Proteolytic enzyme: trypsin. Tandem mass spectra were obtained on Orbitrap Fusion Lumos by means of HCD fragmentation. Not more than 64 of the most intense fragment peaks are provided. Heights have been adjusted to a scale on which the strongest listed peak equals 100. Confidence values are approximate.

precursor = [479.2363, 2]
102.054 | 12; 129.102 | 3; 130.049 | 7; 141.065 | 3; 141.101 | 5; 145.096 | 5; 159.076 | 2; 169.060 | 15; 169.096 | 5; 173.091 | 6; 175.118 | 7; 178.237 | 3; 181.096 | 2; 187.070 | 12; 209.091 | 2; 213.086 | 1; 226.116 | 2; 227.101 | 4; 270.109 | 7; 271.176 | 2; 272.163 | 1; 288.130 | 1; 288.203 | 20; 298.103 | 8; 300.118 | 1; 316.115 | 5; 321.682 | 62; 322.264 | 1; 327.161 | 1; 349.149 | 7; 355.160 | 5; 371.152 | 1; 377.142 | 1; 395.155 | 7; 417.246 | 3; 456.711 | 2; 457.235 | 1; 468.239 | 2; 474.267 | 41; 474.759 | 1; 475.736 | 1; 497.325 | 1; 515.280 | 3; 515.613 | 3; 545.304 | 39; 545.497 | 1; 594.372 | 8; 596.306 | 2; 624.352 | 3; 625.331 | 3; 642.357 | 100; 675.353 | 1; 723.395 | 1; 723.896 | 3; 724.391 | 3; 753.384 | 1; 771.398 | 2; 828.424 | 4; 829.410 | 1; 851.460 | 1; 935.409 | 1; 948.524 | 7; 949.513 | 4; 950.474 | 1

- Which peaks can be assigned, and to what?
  {"175.118": "y1+ +R", "288.203": "y2+ +I", "417.246": "y3+ +E", "474.267": "y4+ +G", "545.304": "y5+ +A", "642.357": "y6+ +P", "321.682": "y6++", "771.398": "y7+ +E", "828.424": "y8+ +G", "187.070": "b2+ +EG", "316.115": "b3+ +E", "271.176": "y2-NH3+", "457.235": "y4-NH3+", "624.352": "y6-H2O+", "625.331": "y6-NH3+", "753.384": "y7-H2O+", "169.060": "b2-H2O+", "298.103": "b3-H2O+", "395.155": "b4-H2O+", "102.054": "a1+", "159.076": "a2+", "141.101": "int. PA-CO", "169.096": "int. PA", "209.091": "int. EP-H2O", "227.101": "int. EP", "355.160": "int. GEPA"}

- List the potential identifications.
  EGEPAGEIR
Posterior probability: 0.99
Close rivals: none

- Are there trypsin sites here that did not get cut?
  None were missed.

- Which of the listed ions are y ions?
  y1, y2, y3, y4, y5, y6, y7 and y8.

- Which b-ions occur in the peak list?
  b2 and b3.

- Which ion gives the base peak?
  The ion y6+ gives the peak at m/z 642.357; it corresponds to the last 6 residues (PAGEIR), charge 1+.